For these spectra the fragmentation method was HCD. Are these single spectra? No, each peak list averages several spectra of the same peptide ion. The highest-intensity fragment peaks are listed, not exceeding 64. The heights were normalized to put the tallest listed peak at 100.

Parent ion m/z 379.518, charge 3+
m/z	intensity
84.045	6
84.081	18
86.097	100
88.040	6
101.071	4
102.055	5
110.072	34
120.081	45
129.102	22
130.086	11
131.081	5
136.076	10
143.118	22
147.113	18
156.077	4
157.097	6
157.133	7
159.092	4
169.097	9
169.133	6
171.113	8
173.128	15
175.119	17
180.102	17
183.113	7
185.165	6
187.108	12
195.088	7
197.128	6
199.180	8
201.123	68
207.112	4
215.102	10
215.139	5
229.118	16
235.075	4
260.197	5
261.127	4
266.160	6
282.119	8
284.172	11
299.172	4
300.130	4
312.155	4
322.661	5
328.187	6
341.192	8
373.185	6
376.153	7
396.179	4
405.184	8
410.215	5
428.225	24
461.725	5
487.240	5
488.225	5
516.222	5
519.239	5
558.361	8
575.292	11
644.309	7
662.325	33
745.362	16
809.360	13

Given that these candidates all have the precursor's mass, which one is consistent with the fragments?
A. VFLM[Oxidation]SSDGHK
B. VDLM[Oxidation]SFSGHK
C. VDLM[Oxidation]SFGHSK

B; VDLM[Oxidation]SFSGHK. Matches (b and y ions) = 4 for A, 12 for B and 10 for C.

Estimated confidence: confident, 99%
Peak assignments:
86.097 imm. L/I
201.123 DL-CO internal
120.081 imm. F
110.072 imm. H
662.325 y6
428.225 y4
129.102 y1-H2O
147.113 y1
84.081 imm. K-NH3
229.118 DL internal
745.362 y7-CH4SO
809.360 y7
187.108 a2
284.172 y2
130.086 y1-NH3
575.292 y5
215.102 b2
282.119 SGH internal
341.192 y3
405.184 y7 2+
195.088 GH internal
376.153 DLM[Oxidation] internal
644.309 y6-H2O
373.185 y7-CH4SO 2+
266.160 y2-H2O
328.187 b3
88.040 imm. D
461.725 y8 2+
322.661 y6-H2O 2+
487.240 y9-CH4SO 2+
519.239 y9 2+
410.215 y4-H2O
261.127 LM[Oxidation] internal
235.075 M[Oxidation]S internal
396.179 y7-H2O 2+